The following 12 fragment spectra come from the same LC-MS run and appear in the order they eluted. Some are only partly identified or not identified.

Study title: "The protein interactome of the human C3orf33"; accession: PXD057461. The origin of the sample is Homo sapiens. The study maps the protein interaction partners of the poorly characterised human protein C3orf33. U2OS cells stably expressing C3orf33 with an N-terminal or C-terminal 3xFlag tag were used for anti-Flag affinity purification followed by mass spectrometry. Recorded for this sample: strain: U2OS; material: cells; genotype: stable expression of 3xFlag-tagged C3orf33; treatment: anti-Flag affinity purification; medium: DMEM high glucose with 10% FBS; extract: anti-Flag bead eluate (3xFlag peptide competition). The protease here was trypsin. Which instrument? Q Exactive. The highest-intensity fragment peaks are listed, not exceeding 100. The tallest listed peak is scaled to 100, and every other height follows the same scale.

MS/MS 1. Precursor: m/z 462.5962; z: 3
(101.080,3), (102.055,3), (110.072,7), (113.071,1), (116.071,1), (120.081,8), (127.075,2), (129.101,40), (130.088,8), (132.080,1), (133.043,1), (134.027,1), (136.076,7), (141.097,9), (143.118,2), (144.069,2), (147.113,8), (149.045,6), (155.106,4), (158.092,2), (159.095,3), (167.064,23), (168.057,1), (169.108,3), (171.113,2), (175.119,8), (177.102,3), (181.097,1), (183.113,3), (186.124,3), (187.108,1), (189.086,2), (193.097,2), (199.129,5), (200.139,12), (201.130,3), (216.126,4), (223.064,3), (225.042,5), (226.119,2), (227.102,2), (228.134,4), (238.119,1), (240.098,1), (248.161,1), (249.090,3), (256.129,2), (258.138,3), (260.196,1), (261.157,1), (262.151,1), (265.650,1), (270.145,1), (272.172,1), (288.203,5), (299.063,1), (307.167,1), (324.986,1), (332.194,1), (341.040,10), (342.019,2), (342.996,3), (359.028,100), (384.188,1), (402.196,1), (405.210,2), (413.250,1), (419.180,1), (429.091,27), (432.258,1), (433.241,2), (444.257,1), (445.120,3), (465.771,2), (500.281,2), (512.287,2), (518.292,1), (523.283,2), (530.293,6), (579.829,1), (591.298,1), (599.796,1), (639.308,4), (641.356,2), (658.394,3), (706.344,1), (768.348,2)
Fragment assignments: none
Top candidate: unknown

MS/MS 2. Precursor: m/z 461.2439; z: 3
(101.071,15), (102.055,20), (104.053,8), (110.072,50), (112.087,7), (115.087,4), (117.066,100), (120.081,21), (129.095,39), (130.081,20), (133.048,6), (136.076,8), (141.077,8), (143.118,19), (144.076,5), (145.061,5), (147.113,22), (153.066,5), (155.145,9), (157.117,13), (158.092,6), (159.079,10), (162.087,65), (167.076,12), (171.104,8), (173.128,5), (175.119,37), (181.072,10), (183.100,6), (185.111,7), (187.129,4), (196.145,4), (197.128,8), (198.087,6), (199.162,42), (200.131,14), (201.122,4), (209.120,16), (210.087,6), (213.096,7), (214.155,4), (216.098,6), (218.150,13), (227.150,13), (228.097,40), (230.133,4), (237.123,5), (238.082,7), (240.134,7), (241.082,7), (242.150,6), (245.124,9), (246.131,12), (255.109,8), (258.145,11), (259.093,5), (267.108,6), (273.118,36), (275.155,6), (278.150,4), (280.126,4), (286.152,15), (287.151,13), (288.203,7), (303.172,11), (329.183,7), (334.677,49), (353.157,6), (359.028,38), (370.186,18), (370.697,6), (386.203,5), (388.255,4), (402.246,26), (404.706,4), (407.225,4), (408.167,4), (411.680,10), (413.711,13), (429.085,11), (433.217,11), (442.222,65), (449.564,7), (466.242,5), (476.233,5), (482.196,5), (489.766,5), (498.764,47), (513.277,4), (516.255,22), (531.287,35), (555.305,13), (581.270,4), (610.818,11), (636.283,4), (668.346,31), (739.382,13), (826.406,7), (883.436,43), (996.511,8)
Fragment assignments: 101.07 immonium Q | 102.06 immonium E | 110.07 immonium H | 112.09 immonium R-NH3 | 117.07 a1+ | 145.06 b1+ | 158.09 y1-NH3+ | 175.12 y1+ | 198.09 GSA-H2O internal | 214.16 QL-CO internal | 216.10 GSA internal | 240.13 LGS-H2O internal | 242.15 QL internal | 245.12 a2+ | 255.11 b2-H2O+ | 258.15 LGS internal | 267.11 HE internal | 273.12 b2+ | 286.15 y2-NH3+ | 329.18 LGSA internal | 334.68 y5++ | 353.16 GSAH internal | 386.20 b3+ | 402.25 y3+ | 404.71 y7-H2O++ | 413.71 y7++ | 433.22 y8-H2O++ | 442.22 y8++ | 498.76 y9++ | 513.28 y4-H2O+ | 531.29 y4+ | 555.31 y10++ | 610.82 y11-NH3++ | 668.35 y5+ | 739.38 y6+ | 883.44 y8+ | 996.51 y9+
Top candidate: (cam)-SQLLGSAHEVQR (high, 85%)
Share of listed intensity explained: 51%; Protein match: Spectrin alpha chain, non-erythrocytic 1 (SPTAN1, Q13813); Residues whose order the peaks leave open: V10-Q11

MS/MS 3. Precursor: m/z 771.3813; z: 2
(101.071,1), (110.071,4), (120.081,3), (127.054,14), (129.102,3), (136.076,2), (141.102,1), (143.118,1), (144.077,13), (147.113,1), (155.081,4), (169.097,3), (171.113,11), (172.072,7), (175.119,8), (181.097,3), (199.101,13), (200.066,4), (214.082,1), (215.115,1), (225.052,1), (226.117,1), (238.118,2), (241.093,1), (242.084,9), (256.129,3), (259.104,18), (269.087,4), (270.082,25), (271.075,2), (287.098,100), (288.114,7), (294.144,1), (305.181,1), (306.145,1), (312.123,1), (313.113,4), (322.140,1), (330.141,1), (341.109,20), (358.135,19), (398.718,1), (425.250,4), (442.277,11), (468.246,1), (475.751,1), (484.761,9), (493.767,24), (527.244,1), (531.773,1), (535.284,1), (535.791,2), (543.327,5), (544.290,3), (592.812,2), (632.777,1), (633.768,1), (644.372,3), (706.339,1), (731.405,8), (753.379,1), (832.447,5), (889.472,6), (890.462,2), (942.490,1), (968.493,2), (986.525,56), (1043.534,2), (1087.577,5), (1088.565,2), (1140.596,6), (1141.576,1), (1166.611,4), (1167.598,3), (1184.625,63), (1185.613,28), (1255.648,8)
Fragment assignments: 141.10 AP-CO internal | 143.12 GL-CO internal | 144.08 a1+ | 155.08 PG internal | 169.10 AP internal | 171.11 GL internal | 172.07 b1+ | 175.12 y1+ | 238.12 TPG-H2O internal | 256.13 TPG internal | 259.10 a2+ | 269.09 b2-H2O+ | 287.10 b2+ | 330.14 a3+ | 341.11 b3-NH3+ | 358.14 b3+ | 425.25 y4-NH3+ | 442.28 y4+ | 484.76 y10-H2O++ | 493.77 y10++ | 535.28 y11-H2O++ | 543.33 y5+ | 544.29 y11++ | 592.81 y12++ | 644.37 y6+ | 731.41 y7+ | 832.45 y8+ | 889.47 y9+ | 986.53 y10+ | 1087.58 y11+ | 1166.61 y12-H2O+ | 1167.60 y12-NH3+ | 1184.63 y12+
Top candidate: (cam)-NDAPTPGTSTTPGLR (high, 85%)
Share of listed intensity explained: 71%; Protein match: Transducin-like enhancer protein 3 (TLE3, Q04726); Residues whose order the peaks leave open: P12-L14

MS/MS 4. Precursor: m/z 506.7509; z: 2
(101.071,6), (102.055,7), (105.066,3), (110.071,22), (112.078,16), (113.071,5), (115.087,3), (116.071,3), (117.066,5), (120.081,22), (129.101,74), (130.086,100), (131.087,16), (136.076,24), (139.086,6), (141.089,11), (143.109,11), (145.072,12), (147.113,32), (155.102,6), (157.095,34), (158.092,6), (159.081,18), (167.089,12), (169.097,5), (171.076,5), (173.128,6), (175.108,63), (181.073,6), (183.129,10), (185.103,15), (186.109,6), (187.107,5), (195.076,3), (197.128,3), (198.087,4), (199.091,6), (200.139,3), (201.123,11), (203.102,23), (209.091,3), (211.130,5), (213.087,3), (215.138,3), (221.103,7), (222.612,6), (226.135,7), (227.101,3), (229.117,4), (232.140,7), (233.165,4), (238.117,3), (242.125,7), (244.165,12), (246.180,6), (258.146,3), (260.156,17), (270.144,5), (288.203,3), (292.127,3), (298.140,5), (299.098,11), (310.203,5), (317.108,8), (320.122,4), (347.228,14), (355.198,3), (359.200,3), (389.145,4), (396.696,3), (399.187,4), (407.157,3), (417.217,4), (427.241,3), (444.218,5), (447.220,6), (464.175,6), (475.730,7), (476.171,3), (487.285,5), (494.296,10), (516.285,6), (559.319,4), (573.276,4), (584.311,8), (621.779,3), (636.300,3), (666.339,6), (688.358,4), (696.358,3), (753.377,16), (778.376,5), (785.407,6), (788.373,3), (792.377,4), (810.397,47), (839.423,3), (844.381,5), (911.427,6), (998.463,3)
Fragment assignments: 120.08 immonium F | 129.10 y1-H2O+ | 130.09 y1-NH3+ | 147.11 y1+ | 175.11 a2+ | 203.10 b2+ | 299.10 GSD(cam)-H2O internal | 317.11 GSD(cam) internal | 347.23 y3+ | 389.15 SD(cam)F-H2O internal | 396.70 y7-H2O++ | 407.16 SD(cam)F internal | 447.22 y8-H2O++ | 464.18 GSD(cam)F internal | 494.30 y4+ | 666.34 y5+ | 753.38 y6+ | 810.40 y7+
Top candidate: TTGSD(cam)FSLK (high, 90%)
Share of listed intensity explained: 45%; Protein match: Protein C3orf33 (C3orf33, Q6P1S2); Residues whose order the peaks leave open: S7-L8

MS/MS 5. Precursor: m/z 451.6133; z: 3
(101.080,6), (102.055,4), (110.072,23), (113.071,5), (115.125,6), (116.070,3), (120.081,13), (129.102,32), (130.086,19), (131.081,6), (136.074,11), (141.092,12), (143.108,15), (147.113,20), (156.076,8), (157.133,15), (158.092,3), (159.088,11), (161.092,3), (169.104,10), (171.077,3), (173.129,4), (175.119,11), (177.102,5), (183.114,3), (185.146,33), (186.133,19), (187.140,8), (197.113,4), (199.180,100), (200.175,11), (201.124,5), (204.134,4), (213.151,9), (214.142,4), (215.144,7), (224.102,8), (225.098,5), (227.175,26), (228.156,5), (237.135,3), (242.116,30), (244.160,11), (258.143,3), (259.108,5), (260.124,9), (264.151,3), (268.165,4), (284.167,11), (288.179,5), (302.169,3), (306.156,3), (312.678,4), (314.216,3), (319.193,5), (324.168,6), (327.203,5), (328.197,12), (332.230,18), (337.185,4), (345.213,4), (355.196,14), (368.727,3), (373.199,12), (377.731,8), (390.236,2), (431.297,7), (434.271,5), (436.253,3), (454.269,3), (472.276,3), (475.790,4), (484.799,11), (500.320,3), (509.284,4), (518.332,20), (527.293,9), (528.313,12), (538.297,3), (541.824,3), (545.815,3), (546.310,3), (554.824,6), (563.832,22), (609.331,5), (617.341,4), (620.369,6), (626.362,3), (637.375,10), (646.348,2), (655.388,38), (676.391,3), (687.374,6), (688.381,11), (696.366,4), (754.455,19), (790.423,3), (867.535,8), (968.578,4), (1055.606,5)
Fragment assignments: 110.07 immonium H | 129.10 y1-H2O+ | 130.09 y1-NH3+ | 147.11 y1+ | 199.18 a2+ | 225.10 HS internal | 227.18 b2+ | 237.14 VH internal | 260.12 AST internal | 302.17 STL internal | 306.16 VHS-H2O internal | 314.22 y2-H2O+ | 319.19 y5-H2O++ | 324.17 VHS internal | 328.20 y5++ | 332.23 y2+ | 368.73 y6-H2O++ | 377.73 y6++ | 431.30 y3+ | 434.27 y7++ | 475.79 y8-H2O++ | 484.80 y8++ | 500.32 y4-H2O+ | 509.28 HSVK(cam) internal | 518.33 y4+ | 528.31 y9++ | 554.82 y10-H2O++ | 563.83 y10++ | 620.37 y11++ | 637.38 y5-H2O+ | 655.39 y5+ | 754.46 y6+ | 867.54 y7+ | 968.58 y8+ | 1055.61 y9+
Top candidate: LLASTLVHSVK(cam)K (moderate, 75%)

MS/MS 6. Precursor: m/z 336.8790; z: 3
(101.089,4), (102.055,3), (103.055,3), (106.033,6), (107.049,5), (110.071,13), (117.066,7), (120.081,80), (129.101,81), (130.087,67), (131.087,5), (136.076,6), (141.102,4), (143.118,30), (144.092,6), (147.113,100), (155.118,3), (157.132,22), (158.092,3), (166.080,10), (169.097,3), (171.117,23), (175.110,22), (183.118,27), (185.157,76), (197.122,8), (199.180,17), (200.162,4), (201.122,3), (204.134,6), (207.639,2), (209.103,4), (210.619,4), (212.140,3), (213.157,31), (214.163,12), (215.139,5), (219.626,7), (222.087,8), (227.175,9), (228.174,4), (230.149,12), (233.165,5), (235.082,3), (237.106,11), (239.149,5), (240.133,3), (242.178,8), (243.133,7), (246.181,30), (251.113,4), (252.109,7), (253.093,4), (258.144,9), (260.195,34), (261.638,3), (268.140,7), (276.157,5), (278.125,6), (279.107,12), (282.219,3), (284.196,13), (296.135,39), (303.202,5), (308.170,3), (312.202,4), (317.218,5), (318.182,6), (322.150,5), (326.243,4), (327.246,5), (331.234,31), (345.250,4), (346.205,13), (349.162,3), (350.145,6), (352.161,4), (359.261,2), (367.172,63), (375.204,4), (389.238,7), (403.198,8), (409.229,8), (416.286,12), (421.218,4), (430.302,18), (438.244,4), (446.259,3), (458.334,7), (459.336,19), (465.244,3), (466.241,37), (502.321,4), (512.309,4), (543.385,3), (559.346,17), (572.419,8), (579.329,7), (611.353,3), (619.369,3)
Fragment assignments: 110.07 immonium H | 129.10 y1-H2O+ | 130.09 y1-NH3+ | 147.11 y1+ | 260.20 y2+ | 268.14 a2+ | 278.13 b2-H2O+ | 284.20 AVL internal | 296.14 b2+ | 331.23 y3+ | 349.16 b3-H2O+ | 367.17 b3+ | 430.30 y4+ | 438.24 a4+ | 466.24 b4+ | 543.39 y5+ | 579.33 b5+
Top candidate: TH(cam)AVLVALK (low, 50%); else (cam)-THAVLVALK (very low, 25%)
The fragments leave the site open.

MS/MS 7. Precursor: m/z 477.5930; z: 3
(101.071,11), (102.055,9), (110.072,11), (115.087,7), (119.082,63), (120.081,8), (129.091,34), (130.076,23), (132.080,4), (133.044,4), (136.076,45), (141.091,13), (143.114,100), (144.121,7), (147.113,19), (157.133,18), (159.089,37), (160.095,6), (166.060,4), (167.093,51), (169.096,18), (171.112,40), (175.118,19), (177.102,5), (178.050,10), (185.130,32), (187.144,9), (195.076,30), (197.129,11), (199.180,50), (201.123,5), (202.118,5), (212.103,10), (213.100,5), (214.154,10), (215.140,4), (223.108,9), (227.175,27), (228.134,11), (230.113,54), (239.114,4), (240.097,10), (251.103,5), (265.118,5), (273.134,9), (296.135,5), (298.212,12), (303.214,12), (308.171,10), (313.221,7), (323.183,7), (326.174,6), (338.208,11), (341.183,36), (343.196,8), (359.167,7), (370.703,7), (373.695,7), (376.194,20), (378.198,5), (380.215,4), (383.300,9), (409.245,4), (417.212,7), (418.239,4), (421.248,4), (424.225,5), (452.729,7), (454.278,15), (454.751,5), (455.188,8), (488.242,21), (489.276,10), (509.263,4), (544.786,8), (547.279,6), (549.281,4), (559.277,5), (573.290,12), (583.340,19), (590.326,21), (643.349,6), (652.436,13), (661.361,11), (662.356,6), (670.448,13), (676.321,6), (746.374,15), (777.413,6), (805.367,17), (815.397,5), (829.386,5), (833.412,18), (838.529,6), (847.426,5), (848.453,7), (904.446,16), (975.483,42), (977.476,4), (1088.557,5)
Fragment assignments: 101.07 immonium Q | 102.06 immonium E | 110.07 immonium H | 136.08 immonium Y | 147.11 y1+ | 202.12 a2+ | 212.10 b2-H2O+ | 230.11 b2+ | 298.21 ILA internal | 323.18 y2-H2O+ | 326.17 b3-NH3+ | 343.20 b3+ | 373.70 y5++ | 417.21 y6++ | 452.73 y7++ | 454.28 y3+ | 488.24 y8++ | 544.79 y9++ | 746.37 y5+ | 815.40 y6-H2O+ | 833.41 y6+ | 848.45 b8+ | 904.45 y7+ | 975.48 y8+ | 977.48 b9+ | 1088.56 y9+
Top candidate: TQILAASYELH(cam)K (moderate, 75%)

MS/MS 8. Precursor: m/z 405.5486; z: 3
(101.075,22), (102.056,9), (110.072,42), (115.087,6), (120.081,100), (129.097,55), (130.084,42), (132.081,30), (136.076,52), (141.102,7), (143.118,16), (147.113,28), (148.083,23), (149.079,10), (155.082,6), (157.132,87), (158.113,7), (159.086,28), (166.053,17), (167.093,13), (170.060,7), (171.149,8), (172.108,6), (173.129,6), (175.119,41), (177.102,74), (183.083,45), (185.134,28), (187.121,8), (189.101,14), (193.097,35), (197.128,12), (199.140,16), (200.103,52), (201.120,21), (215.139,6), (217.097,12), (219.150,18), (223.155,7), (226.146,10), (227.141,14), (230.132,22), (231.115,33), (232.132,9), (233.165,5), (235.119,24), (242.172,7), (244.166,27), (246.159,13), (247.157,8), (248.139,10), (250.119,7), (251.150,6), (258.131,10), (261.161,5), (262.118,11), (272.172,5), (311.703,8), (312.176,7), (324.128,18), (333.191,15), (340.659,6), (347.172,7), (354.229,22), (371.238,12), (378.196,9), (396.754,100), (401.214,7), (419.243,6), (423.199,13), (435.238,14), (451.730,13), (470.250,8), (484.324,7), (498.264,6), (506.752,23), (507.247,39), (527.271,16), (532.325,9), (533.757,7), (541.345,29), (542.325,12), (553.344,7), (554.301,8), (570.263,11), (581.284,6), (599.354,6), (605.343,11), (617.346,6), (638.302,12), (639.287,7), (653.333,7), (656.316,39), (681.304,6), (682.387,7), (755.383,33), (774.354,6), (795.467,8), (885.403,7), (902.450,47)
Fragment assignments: 102.06 immonium E | 110.07 immonium H | 120.08 immonium F | 147.11 y1+ | 157.13 a2+ | 333.19 y2+ | 347.17 AQF internal | 378.20 y5++ | 423.20 VEH(cam) internal | 451.73 y6++ | 506.75 y7-H2O++ | 507.25 y7-NH3++ | 527.27 y3+ | 570.26 FVEH(cam) internal | 638.30 y4-H2O+ | 639.29 y4-NH3+ | 656.32 y4+ | 755.38 y5+ | 902.45 y6+
Top candidate: LAQFVEH(cam)WK (moderate, 70%); else LAQFVE(cam)HWK (very low, 5%)
The fragments leave the site open.

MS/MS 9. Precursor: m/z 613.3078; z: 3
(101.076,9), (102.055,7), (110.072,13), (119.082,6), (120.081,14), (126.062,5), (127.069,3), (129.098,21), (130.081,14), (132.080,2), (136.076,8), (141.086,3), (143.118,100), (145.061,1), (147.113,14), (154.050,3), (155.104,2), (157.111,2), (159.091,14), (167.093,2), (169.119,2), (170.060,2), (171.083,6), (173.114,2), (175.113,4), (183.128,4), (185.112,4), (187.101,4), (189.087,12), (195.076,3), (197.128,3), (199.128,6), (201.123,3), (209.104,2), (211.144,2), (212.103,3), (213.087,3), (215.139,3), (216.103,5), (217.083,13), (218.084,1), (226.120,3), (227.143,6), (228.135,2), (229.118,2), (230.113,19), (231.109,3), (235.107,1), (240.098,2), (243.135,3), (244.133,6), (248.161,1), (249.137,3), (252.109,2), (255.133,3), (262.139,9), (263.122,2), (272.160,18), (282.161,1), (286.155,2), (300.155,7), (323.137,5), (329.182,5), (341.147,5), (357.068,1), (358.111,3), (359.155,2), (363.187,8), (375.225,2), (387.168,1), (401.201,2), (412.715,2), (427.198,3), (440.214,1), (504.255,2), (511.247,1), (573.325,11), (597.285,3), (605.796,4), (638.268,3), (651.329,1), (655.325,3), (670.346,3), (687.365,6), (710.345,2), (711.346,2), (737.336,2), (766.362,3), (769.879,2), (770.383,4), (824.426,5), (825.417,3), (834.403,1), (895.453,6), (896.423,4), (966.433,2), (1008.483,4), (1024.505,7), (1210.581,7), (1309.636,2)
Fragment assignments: 102.06 immonium E | 110.07 immonium H | 143.12 a1+ | 147.11 y1+ | 159.09 immonium W | 189.09 TD-CO internal | 197.13 LT-H2O internal | 209.10 AH internal | 211.14 PL internal | 212.10 NP internal | 215.14 LT internal | 217.08 TD internal | 218.08 TD internal isotope | 228.14 QV internal | 230.11 TQ internal | 252.11 HN internal | 262.14 y2+ | 272.16 a2+ | 286.16 VW internal | 300.16 b2+ | 329.18 TQV internal | 341.15 ETQ-H2O internal | 359.16 ETQ internal | 363.19 y3+ | 387.17 WEA internal | 401.20 b3+ | 412.72 y7++ | 511.25 b4-H2O+ | 573.33 y5+ | 597.29 y10-NH3++ | 605.80 y10++ | 655.33 y11++ | 670.35 y6-NH3+ | 687.37 y6+ | 710.35 y12-H2O++ | 769.88 y13++ | 770.38 y13++ isotope | 824.43 y7+ | 834.40 y14++ | 895.45 y8+ | 1024.51 y9+ | 1210.58 y10+ | 1309.64 y11+
Top candidate: (cam)-LETQVWEAHNPLTDK (high, 85%)
Share of listed intensity explained: 61%; Protein match: Metastasis-associated protein MTA1 (MTA1, Q13330); Residues whose order the peaks leave open: P11-L12

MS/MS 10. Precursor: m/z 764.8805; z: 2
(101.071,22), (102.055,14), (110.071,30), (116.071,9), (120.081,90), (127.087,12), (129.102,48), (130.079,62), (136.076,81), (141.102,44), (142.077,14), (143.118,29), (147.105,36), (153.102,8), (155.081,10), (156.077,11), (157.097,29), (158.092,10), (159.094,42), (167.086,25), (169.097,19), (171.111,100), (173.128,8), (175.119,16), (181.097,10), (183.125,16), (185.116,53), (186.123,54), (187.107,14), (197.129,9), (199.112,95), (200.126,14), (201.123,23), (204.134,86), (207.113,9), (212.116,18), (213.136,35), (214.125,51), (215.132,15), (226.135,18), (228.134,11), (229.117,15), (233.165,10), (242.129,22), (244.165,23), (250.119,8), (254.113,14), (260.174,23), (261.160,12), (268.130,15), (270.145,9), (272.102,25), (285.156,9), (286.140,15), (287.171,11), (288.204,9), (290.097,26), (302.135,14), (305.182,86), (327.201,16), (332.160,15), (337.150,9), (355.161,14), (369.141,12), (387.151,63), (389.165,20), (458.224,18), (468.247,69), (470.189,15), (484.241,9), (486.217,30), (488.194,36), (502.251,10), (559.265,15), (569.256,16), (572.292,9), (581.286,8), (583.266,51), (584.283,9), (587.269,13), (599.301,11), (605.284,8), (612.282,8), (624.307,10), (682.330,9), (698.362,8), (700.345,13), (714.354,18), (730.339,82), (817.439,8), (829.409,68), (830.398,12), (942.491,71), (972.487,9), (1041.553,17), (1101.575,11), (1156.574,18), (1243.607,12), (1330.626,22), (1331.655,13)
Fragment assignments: none
Top candidate: unassigned

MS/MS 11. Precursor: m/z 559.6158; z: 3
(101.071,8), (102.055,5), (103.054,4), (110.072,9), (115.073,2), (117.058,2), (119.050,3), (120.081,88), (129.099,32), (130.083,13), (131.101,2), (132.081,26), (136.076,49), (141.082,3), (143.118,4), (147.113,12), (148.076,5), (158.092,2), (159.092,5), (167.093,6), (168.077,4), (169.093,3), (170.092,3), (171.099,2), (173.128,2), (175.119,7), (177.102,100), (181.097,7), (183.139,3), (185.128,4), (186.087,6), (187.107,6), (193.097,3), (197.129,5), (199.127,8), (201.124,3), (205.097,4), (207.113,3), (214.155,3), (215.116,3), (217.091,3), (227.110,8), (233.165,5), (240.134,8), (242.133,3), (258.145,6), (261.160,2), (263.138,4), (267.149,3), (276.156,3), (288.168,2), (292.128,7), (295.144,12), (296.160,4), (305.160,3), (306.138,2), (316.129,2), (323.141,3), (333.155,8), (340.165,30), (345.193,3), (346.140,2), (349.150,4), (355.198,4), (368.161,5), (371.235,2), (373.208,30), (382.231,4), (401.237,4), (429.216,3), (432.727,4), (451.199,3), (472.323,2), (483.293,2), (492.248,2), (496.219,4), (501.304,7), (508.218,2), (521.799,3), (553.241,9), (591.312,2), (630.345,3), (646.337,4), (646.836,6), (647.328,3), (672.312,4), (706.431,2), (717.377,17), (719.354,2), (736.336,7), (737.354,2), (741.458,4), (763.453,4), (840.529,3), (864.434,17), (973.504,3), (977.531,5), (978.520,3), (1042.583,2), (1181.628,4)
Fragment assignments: 101.07 immonium Q | 102.06 immonium E | 120.08 immonium F | 136.08 immonium Y | 147.11 y1+ | 158.09 QG-CO internal | 177.10 a1+ | 186.09 QG internal | 187.11 y3++ | 205.10 b1+ | 233.17 FL-CO internal | 258.15 y2-H2O+ | 261.16 FL internal | 276.16 y2+ | 292.13 YQ internal | 333.16 QGF internal | 340.17 a2+ | 349.15 YQG internal | 355.20 y3-H2O+ | 368.16 b2+ | 373.21 y3+ | 432.73 y7++ | 483.29 y4-H2O+ | 492.25 FSEK internal | 496.22 b3+ | 501.30 y4+ | 553.24 b4+ | 591.31 y10++ | 630.35 y5+ | 646.34 y11-H2O++ | 646.84 y11-NH3++ | 717.38 y6+ | 977.53 y8+ | 1181.63 y10+
Top candidate: (cam)-FYQGFLFSEKPEK (high, 90%)
Share of listed intensity explained: 59%; Protein match: DNA-dependent protein kinase catalytic subunit (PRKDC, P78527); Residues whose order the peaks leave open: none

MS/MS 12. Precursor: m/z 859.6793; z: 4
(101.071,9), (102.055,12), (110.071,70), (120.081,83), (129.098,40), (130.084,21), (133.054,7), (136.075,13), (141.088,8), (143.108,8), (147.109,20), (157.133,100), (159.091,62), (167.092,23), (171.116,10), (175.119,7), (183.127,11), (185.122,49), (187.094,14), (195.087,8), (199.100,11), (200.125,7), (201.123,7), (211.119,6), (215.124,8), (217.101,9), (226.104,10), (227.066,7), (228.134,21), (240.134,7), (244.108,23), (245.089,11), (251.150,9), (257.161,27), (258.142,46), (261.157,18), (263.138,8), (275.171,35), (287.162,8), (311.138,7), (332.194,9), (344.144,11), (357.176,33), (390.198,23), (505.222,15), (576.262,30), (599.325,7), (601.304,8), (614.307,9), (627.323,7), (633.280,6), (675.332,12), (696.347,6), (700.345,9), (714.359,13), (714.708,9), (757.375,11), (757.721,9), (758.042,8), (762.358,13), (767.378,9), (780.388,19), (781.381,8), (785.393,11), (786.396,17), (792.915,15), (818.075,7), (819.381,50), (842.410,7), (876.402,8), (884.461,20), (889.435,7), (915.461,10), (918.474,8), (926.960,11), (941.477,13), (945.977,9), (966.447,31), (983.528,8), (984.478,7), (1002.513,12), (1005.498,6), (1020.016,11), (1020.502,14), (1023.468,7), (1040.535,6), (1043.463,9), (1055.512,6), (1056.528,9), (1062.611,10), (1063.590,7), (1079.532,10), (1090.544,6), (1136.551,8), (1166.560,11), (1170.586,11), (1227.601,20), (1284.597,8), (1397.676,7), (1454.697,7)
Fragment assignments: 101.07 immonium Q | 102.06 immonium E | 110.07 immonium H | 120.08 immonium F | 130.08 y1-NH3+ | 157.13 a2+ | 159.09 immonium W | 167.09 GH-CO internal | 195.09 GH internal | 201.12 SL internal | 244.11 y4-H2O++ | 251.15 LH internal | 257.16 y2-H2O+ | 258.14 y2-NH3+ | 261.16 IF internal | 275.17 y2+ | 332.19 b3+ | 344.14 VED internal | 390.20 y3+ | 505.22 y4+ | 576.26 y5+ | 599.33 a6+ | 614.31 b12++ | 627.32 b6+ | 675.33 y6+ | 696.35 b7-H2O+ | 714.36 b7+ | 757.38 b20+++ | 762.36 y7+ | 767.38 b8-H2O+ | 785.39 b8+ | 786.40 b21+++ | 819.38 y8+ | 884.46 b9+ | 889.44 b16++ | 926.96 y16++ | 945.98 b17++ | 966.45 y9+ | 983.53 b10+ | 1002.51 b18++ | 1020.02 y17++ | 1055.51 y18++ | 1079.53 y10+ | 1166.56 y11+ | 1227.60 b12+
Top candidate: AIFTGHSAVVEDVAWH(cam)LLHESLFGSVADDQK (moderate, 75%)